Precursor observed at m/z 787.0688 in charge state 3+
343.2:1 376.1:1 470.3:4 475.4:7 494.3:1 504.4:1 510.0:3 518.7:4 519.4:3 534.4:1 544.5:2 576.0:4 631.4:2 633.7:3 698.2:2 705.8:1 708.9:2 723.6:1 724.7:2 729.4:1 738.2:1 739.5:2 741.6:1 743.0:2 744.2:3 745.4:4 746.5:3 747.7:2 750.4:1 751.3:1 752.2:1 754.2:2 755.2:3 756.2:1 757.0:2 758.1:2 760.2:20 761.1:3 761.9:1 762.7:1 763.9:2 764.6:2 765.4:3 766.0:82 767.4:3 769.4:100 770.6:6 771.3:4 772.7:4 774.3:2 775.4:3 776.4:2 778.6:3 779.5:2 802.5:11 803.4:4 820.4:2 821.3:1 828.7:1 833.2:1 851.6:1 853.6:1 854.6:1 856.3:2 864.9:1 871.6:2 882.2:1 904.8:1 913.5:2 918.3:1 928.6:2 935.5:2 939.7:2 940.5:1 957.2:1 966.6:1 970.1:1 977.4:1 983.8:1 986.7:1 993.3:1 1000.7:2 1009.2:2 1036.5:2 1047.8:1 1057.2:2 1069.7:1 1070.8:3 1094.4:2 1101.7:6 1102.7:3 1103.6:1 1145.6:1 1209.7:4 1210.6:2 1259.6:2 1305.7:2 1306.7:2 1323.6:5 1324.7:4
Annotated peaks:
745.4  y5
802.5  y6
470.3  y7²⁺
518.7  y8²⁺
576.0  y9²⁺
935.5  y15²⁺
1209.7  b8
1323.6  b9
1306.7  b9-NH3
746.5  y5 isotope
803.4  y6 isotope
1210.6  b8 isotope
1324.7  b9 isotope
Suggested sequence: [TMT6plex]-IM[Oxidation]LFTNEDNPHGND[Dehydrated]SAK[TMT6plex]
Confidence: 85%
Alternatives: other, 15%
Mass error: +7.0 ppm; Explained intensity: 13%; Protein match: X-ray repair cross-complementing protein 6 (XRCC6, P12956); Protein positions: 166-182; Taxon: Homo sapiens

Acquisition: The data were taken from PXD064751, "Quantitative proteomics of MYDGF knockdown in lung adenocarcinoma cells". The material is from Homo sapiens. enzyme=trypsin. Measured on Orbitrap Fusion Lumos (CID). The fragment scans are low resolution (about ±0.5 m/z).